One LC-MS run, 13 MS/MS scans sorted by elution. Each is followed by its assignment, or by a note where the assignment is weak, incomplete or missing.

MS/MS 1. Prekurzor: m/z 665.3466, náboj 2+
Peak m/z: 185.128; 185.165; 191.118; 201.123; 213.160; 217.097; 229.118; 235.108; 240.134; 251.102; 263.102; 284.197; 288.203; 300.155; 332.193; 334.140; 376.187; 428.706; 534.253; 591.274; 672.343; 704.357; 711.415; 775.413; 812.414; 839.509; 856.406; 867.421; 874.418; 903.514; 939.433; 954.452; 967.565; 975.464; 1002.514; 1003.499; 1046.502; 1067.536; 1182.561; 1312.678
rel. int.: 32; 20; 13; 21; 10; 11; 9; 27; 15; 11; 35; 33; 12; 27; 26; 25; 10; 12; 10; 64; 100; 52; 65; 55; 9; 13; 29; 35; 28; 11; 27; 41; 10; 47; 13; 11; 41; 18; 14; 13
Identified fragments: y6 (672.343), y7 +W[Oxidation] (874.418), y8 +T (975.464), y9 +A (1046.502), b3 +GLL (284.197), y7-H2O (856.406), y7-H2O^2+ (428.706)
Best match: GLLATW[Oxidation]PNASQR - 40%

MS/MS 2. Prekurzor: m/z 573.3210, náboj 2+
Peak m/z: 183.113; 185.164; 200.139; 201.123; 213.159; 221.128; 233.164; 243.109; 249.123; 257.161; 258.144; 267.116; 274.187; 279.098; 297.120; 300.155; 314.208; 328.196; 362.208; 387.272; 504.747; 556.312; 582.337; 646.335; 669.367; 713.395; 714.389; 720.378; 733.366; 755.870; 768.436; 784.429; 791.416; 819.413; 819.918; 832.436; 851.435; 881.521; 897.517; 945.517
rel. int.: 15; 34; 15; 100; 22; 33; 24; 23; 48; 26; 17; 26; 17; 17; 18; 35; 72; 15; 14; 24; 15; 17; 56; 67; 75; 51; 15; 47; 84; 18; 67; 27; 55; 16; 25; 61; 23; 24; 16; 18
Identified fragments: y5 (646.335), y6 +S (733.366), y7 +V (832.436), y8 +I (945.517), b2 +SL (201.123), b3 +I (314.208), y5-CH4SO (582.337), y6-CH4SO (669.367), y7-CH4SO (768.436), y8-CH4SO (881.521), b2-H2O (183.113)
Best match: SLIVSPLNM[Oxidation]R - 40%

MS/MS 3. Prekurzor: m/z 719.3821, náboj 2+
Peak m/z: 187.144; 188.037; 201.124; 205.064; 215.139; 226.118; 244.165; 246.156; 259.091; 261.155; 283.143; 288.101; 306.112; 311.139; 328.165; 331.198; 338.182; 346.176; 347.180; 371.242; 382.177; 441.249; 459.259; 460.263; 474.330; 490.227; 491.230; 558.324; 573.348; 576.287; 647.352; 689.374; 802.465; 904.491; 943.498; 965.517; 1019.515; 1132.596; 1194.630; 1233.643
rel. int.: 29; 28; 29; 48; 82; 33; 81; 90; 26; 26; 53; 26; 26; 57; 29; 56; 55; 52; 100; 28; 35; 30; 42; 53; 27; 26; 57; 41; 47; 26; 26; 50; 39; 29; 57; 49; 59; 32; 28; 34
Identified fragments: y2 +YR (338.182), y4 +TH (576.287), y5 +L (689.374), y6 +I (802.465), y7 +Y (965.517), y9 +TQ (1194.630), a2 (215.139)
Best match: EITQYILTHYR via the M+1 peak - 95%
Molecular formula: C66H101N17O19
Cleavages seen: 6 of 10
Residues the ladder does not order: E1-I2, T3-Q4, T8-H9, Y10-R11

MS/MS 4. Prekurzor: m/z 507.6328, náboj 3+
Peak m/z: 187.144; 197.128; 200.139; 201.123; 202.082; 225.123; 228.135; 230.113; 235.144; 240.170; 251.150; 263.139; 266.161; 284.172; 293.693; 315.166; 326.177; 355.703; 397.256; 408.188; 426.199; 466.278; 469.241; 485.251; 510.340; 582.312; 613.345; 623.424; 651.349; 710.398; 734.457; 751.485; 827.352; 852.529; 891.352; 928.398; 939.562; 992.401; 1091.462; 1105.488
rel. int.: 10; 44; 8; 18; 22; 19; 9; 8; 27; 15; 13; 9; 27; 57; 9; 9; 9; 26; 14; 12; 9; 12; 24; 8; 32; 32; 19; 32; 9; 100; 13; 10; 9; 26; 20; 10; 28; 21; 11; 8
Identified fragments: y2 +HK (284.172), y3 +I (397.256), y4 +L (510.340), y5 +L (623.424), y6 +Q (751.485), y7 +T (852.529), y8 +S (939.562), b5 (469.241), y2-H2O (266.161), y6-NH3 (734.457), b7-H2O (651.349), a3 (240.170), int(LSN) (315.166)
Best match: AT[Dehydrated]LSNLSTQLLIHK - 55% or ATLS[Dehydrated]NLSTQLLIHK - 30%
These differ only in where the modification sits.

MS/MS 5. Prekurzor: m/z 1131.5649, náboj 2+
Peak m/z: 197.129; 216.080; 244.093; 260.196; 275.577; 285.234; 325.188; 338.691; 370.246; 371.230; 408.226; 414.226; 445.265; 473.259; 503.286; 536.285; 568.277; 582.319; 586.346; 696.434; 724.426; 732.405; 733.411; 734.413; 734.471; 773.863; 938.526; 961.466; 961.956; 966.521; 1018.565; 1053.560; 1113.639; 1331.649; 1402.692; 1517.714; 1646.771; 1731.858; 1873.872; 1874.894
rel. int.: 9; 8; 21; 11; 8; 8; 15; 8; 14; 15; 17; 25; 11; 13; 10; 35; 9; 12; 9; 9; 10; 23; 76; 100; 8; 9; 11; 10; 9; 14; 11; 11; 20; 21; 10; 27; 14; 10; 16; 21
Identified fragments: y2 +LK (260.196), y4 +DQ (503.286), b3 +AWR (414.226), b5 +PA (582.319), b9 (966.521), b10 +S (1053.560), b12 +YD (1331.649), b13 +A (1402.692), b14 +D (1517.714), b17 +QLD (1873.872), y3-H2O (370.246), y3-NH3 (371.230), a9 (938.526)
Best match: AWRPAPSSISYDADQLDQLK via the M+1 peak - 99%
Molecular formula: C100H153N27O33
Cleavages seen: 10 of 19
Residues the ladder does not order: A1-R3, P4-A5, P6-I9, Y11-D12, Q15-L16, L19-K20

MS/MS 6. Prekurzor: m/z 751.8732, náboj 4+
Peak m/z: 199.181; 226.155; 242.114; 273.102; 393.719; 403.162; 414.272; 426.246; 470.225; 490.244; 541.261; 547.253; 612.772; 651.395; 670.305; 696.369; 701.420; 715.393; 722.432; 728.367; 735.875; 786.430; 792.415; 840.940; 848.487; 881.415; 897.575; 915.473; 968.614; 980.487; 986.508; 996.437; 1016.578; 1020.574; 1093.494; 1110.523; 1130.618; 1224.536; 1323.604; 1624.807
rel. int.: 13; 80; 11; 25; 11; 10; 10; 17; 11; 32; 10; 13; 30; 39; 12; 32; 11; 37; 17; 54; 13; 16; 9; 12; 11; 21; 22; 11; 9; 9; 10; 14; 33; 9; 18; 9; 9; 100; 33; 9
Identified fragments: y4 (490.244), y6 +PK (715.393), y7 +A (786.430), y7^2+ (393.719), y8 +E (915.473), y9 +A (986.508), y14^2+ (728.367), y15^2+ +K (792.415), y16^2+ +P (840.940), b10 (1224.536), b10^2+ (612.772), b11 +V (1323.604), y4-CH4SO (426.246), y6-CH4SO (651.395), y7-CH4SO (722.432), y14-CH4SO^2+ (696.369), int(PK) (226.155), int(PGS) (242.114), int(PGSVE) (470.225), int(PGSVEA) (541.261)
Best match: MPDFREYGIDVPKPGSVEAEAPKPM[Oxidation]AR via the M+1 peak - 90%
Molecular formula: C132H207N35O41S2
Cleavages seen: 9 of 26
Residues the ladder does not order: M1-D10, P14-E18, P22-K23, P24-R27

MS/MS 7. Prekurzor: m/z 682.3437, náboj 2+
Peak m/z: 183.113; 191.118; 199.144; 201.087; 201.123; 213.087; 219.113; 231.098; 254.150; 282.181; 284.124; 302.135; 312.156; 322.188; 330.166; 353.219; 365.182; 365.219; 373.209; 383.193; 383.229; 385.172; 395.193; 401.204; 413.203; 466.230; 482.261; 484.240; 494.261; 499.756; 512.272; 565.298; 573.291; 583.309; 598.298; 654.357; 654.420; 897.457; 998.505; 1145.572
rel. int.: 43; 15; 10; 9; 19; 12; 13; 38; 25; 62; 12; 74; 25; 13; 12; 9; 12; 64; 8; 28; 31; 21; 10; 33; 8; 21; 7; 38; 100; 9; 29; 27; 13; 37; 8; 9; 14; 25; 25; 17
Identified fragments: y2 +FR (322.188), y4 +FE (598.298), y7 +GNK (897.457), y8 +T (998.505), y8^2+ (499.756), y9 +F (1145.572), y9^2+ (573.291), b2 +FA (219.113), a2 (191.118)
Best match: FAFTGNKFEFR - 90%
Molecular formula: C66H90N16O16
Cleavages seen: 5 of 10
Cleavage: one end was not made by the enzyme
Residues the ladder does not order: F1-A2, G5-K7, F8-E9, F10-R11

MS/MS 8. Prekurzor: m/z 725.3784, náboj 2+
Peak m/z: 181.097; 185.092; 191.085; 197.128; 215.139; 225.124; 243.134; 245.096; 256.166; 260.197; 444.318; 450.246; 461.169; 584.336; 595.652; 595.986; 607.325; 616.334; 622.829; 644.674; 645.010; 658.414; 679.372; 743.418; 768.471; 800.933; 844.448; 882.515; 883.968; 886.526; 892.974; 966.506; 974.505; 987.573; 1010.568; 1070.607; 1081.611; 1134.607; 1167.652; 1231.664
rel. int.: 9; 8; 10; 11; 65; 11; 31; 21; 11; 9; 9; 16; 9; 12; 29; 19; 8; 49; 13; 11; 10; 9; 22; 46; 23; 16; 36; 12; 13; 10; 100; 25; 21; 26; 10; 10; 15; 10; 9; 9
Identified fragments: y2 +LK (260.197), y4 +LA (444.318), y6 +VD (658.414), y8 +DI (886.526), y9 +T (987.573), y10 +M[Oxidation] (1134.607), y11 +P (1231.664), y11^2+ (616.334), y10-CH4SO (1070.607), y11-CH4SO^2+ (584.336), y11-H2O^2+ (607.325), a2 (191.085)
Best match: SMPM[Oxidation]TDIVDLALK - 90%
Molecular formula: C62H108N14O21S2
Cleavages seen: 7 of 12
Residues the ladder does not order: S1-M2, D6-I7, V8-D9, L10-A11, L12-K13

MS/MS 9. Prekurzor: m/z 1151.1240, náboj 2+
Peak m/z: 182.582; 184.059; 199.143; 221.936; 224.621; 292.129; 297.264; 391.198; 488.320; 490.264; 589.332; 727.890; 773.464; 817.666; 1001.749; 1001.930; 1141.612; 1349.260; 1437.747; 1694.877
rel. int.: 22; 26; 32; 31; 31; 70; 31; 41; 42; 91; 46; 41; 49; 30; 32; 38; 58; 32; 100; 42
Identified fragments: y4 (488.320), y6 +RE (773.464), y12^2+ (727.890), b2 +VV (199.143), b4 +YQ (490.264), b5 +V (589.332), y12-NH3 (1437.747), y15-NH3 (1694.877), parent-H2O^2+ (1141.612), int(YQ) (292.129), int(VYQ) (391.198)
Best match: VVYQVVSAPWPVSDREIISR via the M+1 peak - 90%
Molecular formula: C105H166N28O30
Cleavages seen: 6 of 19
Residues the ladder does not order: Y3-Q4, V6-A8, P9-D14, R15-E16, I17-R20

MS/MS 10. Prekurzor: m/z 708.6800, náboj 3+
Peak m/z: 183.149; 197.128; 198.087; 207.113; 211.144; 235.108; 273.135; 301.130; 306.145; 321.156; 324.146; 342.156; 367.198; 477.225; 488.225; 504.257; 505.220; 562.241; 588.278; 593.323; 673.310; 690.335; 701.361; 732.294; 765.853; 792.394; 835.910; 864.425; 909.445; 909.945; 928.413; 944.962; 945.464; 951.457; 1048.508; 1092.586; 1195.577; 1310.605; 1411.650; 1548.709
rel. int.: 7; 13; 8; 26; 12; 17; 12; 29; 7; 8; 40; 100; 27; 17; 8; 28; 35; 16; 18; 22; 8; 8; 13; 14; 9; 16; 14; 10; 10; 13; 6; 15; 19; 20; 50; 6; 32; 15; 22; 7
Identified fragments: y9^2+ (593.323), y13^2+ (792.394), y14^2+ +S (835.910), y15^2+ +F (909.445), y16^2+ +A (944.962), b2 +SF (235.108), b3 +A (306.145), a2 (207.113), y15^2+ isotope (909.945), y16^2+ isotope (945.464)
Best match: SFAFSPEGDWRESPEILR via the M+1 peak - 90%
Molecular formula: C96H139N25O30
Cleavages seen: 5 of 17
Residues the ladder does not order: S1-F2, P6-D9, W10-R18

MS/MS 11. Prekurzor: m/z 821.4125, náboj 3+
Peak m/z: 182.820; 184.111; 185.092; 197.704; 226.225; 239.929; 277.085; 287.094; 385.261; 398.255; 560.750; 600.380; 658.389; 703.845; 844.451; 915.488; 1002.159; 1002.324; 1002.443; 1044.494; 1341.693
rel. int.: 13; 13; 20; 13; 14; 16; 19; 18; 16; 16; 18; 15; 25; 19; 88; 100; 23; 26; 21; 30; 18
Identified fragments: y6 (658.389), y8 +GE (844.451), y9 +A (915.488), b2 +M[Oxidation]E (277.085), b9^2+ (560.750)
Best match: M[Oxidation]EIDKDRTDLEAIAGEAEALVR via the M+1 peak - 60%

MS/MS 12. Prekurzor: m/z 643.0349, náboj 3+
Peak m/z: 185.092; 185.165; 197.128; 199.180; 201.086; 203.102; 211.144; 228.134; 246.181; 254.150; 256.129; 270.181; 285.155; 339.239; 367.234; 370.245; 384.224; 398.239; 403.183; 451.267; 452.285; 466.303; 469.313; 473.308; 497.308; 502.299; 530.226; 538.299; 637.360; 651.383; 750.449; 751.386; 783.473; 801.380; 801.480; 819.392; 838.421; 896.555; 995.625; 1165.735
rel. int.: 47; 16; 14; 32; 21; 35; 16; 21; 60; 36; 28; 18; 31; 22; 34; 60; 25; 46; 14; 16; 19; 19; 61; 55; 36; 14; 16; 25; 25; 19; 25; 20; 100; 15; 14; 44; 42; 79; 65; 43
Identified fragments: y2 +VK (246.181), y5 +GGL (473.308), y9 (783.473), y10 +L (896.555), y11 +V (995.625), y13 +GI (1165.735), b2 +TT (203.102), b4 +AE (403.183), b8 (819.392), b2-H2O (185.092), b3-H2O (256.129), b8-H2O (801.380), parent-NH3^3+ (637.360), int(PV) (197.128), int(AE) (201.086), int(GLG) (228.134), int(PVG) (254.150), int(VGI) (270.181), int(GLGG) (285.155), int(PVGI) (367.234), int(PVGIV) (466.303)
Best match: TTAEYPVGIVLGT[Dehydrated]GLGGLVK - 35%

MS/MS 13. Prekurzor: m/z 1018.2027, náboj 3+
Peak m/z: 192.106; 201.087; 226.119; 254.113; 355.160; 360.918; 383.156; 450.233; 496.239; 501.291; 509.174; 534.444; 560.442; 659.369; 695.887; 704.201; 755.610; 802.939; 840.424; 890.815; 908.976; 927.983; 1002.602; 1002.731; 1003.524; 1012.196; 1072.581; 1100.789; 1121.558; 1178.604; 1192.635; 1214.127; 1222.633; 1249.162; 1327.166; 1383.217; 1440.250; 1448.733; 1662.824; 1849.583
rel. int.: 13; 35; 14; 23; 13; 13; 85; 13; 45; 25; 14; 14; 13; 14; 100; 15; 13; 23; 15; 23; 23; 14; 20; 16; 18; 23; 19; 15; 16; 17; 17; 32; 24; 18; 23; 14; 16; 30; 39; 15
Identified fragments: y5 (659.369), y8^2+ +VSR (501.291), y11^2+ +LFE (695.887), y13^2+ +VD (802.939), y15^2+ +PD (908.976), y21^2+ (1222.633), b3 +[Glu->pyro-Glu]-EAA (254.113), b4 +E (383.156), b5 +L (496.239), b14 (1448.733), b16 +VD (1662.824), b25^2+ (1383.217), y20-NH3^2+ (1178.604), y21-NH3^2+ (1214.127), a3 (226.119), a4 (355.160), parent-H2O^3+ (1012.196), int(AE) (201.087)
Best match: [Glu->pyro-Glu]-EAAELIATEIGRPDVDLFEVSREELLR - 40%

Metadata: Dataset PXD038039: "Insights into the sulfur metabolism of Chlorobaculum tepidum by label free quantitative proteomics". Source species: Chlorobaculum tepidum TLS. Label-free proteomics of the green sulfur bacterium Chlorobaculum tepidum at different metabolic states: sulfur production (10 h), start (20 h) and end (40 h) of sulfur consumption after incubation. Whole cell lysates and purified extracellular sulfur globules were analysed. Protein cleavage by trypsin. Dissociation method: HCD.